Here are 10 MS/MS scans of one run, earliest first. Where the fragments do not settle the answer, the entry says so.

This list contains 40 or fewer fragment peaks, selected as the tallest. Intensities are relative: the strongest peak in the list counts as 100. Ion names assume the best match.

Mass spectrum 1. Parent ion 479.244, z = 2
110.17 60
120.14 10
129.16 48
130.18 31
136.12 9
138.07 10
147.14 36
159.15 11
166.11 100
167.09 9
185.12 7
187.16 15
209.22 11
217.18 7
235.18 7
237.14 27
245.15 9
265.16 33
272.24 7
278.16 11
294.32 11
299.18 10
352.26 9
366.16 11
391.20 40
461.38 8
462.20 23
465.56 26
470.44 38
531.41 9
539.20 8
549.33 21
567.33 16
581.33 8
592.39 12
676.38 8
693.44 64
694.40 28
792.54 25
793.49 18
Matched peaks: 147.14: y1 | 294.32: y2 | 391.20: y3 | 592.39: y5 | 693.44: y6 | 792.54: y7 | 166.11: b1 | 265.16: b2 | 366.16: b3 | 567.33: b5 | 129.16: y1-H2O | 676.38: y6-NH3 | 462.20: b4-H2O | 549.33: b5-H2O | 138.07: a1 | 237.14: a2 | 539.20: a5 | 470.44: precursor-H2O++ | 110.17: imm(H) | 120.14: imm(F) | 694.40: y6 13C
Candidates:
1) (fo)-HVTNSPFK [85%]
2) none of these [15%]
Taxon: Homo sapiens
Observed mass: 956.473 Da

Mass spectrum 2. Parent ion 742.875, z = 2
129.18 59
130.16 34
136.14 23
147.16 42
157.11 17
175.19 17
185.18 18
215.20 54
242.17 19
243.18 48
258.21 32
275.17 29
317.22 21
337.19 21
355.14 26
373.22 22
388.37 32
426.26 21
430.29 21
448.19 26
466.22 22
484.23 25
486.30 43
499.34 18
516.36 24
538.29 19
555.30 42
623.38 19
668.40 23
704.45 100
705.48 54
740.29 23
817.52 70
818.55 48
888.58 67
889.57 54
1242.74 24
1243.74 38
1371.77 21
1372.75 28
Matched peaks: 147.16: y1 | 275.17: y2 | 388.37: y3 | 516.36: y4 | 704.45: y6 | 817.52: y7 | 888.58: y8 | 1242.74: y11 | 1371.77: y12 | 243.18: b2 | 668.40: b6 | 129.18: y1-H2O | 258.21: y2-NH3 | 499.34: y4-NH3 | 215.20: a2 | 705.48: y6 13C
Candidates:
1) IED(-h2o)EQALGMQLQK [70%]
2) IEDE(-h2o)QALGMQLQK [20%]
Taxon: Homo sapiens
Observed mass: 1483.735 Da

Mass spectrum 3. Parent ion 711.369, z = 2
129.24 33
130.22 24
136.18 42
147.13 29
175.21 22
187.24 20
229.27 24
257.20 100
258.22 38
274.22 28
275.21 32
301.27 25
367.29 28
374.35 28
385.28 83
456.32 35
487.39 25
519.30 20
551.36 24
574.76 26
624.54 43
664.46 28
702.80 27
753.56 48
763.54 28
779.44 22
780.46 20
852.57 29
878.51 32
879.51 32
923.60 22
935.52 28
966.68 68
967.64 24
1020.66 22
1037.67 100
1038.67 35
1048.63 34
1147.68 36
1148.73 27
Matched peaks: 147.13: y1 | 275.21: y2 | 374.35: y3 | 487.39: y4 | 624.54: y5 | 753.56: y6 | 852.57: y7 | 966.68: y8 | 1037.67: y9 | 519.30: y9++ | 257.20: b2 | 385.28: b3 | 456.32: b4 | 935.52: b8 | 1048.63: b9 | 1147.68: b10 | 129.24: y1-H2O | 1020.66: y9-NH3 | 367.29: b3-H2O | 229.27: a2 | 702.80: precursor-H2O++ | 967.64: y8 13C | 1038.67: y9 13C
Candidates:
1) (fo)-DLQANVEHLVQK [40%]
2) none of these [60%]
Observed mass: 1420.723 Da

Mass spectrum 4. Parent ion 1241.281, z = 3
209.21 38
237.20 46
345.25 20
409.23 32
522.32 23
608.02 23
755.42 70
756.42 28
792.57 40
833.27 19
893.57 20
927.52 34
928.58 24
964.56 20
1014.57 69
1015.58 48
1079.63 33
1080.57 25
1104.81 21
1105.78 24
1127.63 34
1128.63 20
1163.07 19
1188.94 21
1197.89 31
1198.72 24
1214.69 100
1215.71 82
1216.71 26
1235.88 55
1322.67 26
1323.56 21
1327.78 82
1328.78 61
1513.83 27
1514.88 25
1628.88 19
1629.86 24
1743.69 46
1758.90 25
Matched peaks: 345.25: y3 | 755.42: y6 | 927.52: y8 | 1014.57: y9 | 1127.63: y10 | 1214.69: y11 | 608.02: y11++ | 1327.78: y12 | 1513.83: y14 | 1628.88: y15 | 237.20: b2 | 409.23: b4 | 522.32: b5 | 792.57: b8 | 893.57: b9 | 964.56: b10 | 1079.63: b11 | 1322.67: b13 | 1104.81: b22++ | 1197.89: b24++ | 209.21: a2 | 756.42: y6 13C | 928.58: y8 13C | 1015.58: y9 13C | 1080.57: b11 13C | 1128.63: y10 13C | 1215.71: y11 13C | 1323.56: b13 13C | 1328.78: y12 13C | 1629.86: y15 13C
Candidates:
1) HVGDLGNVTADKDGVADVSIEDSVISLSGDHC(cam)IIGR selected as M+1 [85%]
2) none of these [15%]
Taxon: Homo sapiens
Observed mass: 3720.821 Da (M+1 peak)

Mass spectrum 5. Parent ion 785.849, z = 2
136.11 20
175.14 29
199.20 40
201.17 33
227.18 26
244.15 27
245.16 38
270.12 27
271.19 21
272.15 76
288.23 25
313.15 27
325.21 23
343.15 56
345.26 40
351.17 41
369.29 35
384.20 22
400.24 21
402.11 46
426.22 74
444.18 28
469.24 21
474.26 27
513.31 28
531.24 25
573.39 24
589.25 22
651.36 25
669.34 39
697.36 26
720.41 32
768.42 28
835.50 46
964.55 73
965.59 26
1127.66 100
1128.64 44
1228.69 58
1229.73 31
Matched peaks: 175.14: y1 | 288.23: y2 | 345.26: y3 | 474.26: y4 | 573.39: y5 | 720.41: y6 | 835.50: y7 | 964.55: y8 | 1127.66: y9 | 1228.69: y10 | 272.15: b2 | 343.15: b3 | 444.18: b4 | 325.21: b3-H2O | 426.22: b4-H2O | 589.25: b5-H2O | 244.15: a2 | 136.11: imm(Y) | 965.59: y8 13C | 1128.64: y9 13C | 1229.73: y10 13C
Candidates:
1) (fo)-DQATYEDFVEGLR [80%]
2) none of these [20%]
Observed mass: 1569.683 Da

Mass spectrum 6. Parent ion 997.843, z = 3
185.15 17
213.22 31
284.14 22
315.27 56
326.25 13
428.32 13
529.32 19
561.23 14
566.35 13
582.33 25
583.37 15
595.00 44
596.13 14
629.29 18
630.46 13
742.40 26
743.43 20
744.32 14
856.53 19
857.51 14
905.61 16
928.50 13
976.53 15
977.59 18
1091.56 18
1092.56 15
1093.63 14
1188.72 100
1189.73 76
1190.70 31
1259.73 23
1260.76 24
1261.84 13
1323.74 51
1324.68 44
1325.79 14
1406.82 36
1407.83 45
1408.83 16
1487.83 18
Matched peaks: 315.27: y3 | 428.32: y4 | 529.32: y5 | 742.40: y7 | 905.61: y8 | 976.53: y9 | 1091.56: y10 | 1188.72: y11 | 595.00: y11++ | 1259.73: y12 | 1406.82: y13 | 213.22: b2 | 326.25: b3 | 582.33: b6 | 1323.74: b13 | 1487.83: y14-H2O | 185.15: a2 | 1092.56: y10 13C | 1189.73: y11 13C | 1324.68: b13 13C
Candidates:
1) LVIANALTED(-h2o)EGDYVFAPDAYNVTLPAK [30%]
2) LVIANALTEDEGD(-h2o)YVFAPDAYNVTLPAK [25%]
3) LVIANALT(-h2o)EDEGDYVFAPDAYNVTLPAK [15%]
4) LVIANALTEDE(-h2o)GDYVFAPDAYNVTLPAK [10%]
5) none of these [20%]
Observed mass: 2990.507 Da

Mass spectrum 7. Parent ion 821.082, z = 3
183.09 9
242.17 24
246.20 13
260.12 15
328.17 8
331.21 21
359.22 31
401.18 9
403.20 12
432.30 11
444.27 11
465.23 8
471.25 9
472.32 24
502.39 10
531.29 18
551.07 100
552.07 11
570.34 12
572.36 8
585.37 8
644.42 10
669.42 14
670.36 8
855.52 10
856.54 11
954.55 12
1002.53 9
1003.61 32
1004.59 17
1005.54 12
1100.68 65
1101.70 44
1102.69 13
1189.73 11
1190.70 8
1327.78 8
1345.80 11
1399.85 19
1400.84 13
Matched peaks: 246.20: y2 | 432.30: y3 | 531.29: y4 | 1003.61: y8 | 502.39: y8++ | 1100.68: y9 | 551.07: y9++ | 1345.80: y12 | 260.12: b3 | 359.22: b4 | 472.32: b5 | 585.37: b6 | 1002.53: b9 | 1327.78: y12-H2O | 242.17: b3-H2O | 855.52: b8-H2O | 331.21: a4 | 444.27: a5 | 1004.59: y8 13C | 1101.70: y9 13C
Candidates:
1) GSDVILQC(cam)EISGTPPFEVVWVK selected as M+1 [60%]
2) GSDVILQ(deam)C(cam)EISGTPPFEVVWVK [25%]
3) none of these [15%]
Taxon: Homo sapiens
Observed mass: 2460.224 Da (M+1 peak)

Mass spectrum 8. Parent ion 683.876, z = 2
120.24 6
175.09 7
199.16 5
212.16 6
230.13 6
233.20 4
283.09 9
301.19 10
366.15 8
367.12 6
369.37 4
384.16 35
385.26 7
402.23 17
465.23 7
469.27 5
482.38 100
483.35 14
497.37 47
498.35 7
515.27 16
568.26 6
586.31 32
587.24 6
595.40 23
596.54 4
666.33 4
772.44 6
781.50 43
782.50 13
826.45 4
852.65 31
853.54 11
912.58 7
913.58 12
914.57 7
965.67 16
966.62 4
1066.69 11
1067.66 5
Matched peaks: 175.09: y1 | 482.38: y4 | 595.40: y5 | 781.50: y6 | 852.65: y7 | 965.67: y8 | 1066.69: y9 | 230.13: b2 | 301.19: b3 | 402.23: b4 | 515.27: b5 | 586.31: b6 | 772.44: b7 | 465.23: y4-NH3 | 212.16: b2-H2O | 283.09: b3-H2O | 384.16: b4-H2O | 497.37: b5-H2O | 568.26: b6-H2O | 587.24: b6 13C | 596.54: y5 13C | 782.50: y6 13C | 853.54: y7 13C | 966.62: y8 13C | 1067.66: y9 13C
Candidates:
1) (fo)-NSATLAWLPPLR [85%]
2) none of these [15%]
Taxon: Homo sapiens
Observed mass: 1365.737 Da

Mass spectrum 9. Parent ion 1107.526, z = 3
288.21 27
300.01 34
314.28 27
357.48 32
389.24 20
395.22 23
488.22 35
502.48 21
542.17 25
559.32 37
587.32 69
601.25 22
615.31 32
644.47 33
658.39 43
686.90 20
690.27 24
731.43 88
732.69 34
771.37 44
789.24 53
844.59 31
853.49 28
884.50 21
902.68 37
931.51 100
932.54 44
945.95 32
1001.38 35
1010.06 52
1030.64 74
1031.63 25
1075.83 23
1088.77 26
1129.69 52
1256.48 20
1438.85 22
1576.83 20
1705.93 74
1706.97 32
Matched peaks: 644.47: y6 | 731.43: y7 | 844.59: y8 | 931.51: y9 | 1030.64: y10 | 1129.69: y11 | 1705.93: y14 | 853.49: y14++ | 1010.06: y17++ | 1088.77: y19++ | 288.21: b3 | 488.22: b5 | 395.22: b8++ | 771.37: b8-H2O | 884.50: b9-H2O | 389.24: a4 | 559.32: a6 | 587.32: b6 or y5 | 932.54: y9 13C | 1031.63: y10 13C | 1706.97: y14 13C
Candidates:
1) MGVEAVMALLEGTPDTPAC(gsh)VVSLSGNQAVR [40%]
2) none of these [60%]
Observed mass: 3319.556 Da

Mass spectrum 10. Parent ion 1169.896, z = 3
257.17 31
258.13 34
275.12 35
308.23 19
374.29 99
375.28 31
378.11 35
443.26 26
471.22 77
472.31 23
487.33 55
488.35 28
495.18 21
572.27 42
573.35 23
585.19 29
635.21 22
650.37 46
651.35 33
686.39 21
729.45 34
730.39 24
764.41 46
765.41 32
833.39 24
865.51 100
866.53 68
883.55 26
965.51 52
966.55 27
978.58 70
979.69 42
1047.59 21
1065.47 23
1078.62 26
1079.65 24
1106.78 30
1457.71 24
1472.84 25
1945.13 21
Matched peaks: 275.12: y2 | 374.29: y3 | 487.33: y4 | 650.37: y5 | 764.41: y6 | 865.51: y7 | 978.58: y8 | 1106.78: y9 | 686.39: y12++ | 378.11: b3 | 635.21: b6 | 1065.47: b10 | 257.17: y2-H2O | 258.13: y2-NH3 | 833.39: b8-H2O | 1047.59: b10-H2O | 1472.84: y26++ or y13 | 375.28: y3 13C | 866.53: y7 13C | 979.69: y8 13C
Candidates:
1) FDDVSAESITLSWNPPLYTGGC(triox)QITNYIVQK [35%]
2) none of these [65%]
Observed mass: 3506.666 Da

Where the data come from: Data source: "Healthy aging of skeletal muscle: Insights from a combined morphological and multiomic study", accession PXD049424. The material is from Homo sapiens. Sample details: material: skeletal muscle biopsy; clinical group: healthy (no neuromuscular disorder); extract: whole tissue protein lysate, tryptic digest. Protein cleavage by trypsin. Mass spectrometer: Orbitrap Fusion Lumos. Fragmentation method: HCD. The fragment scans are low resolution (about ±0.5 m/z).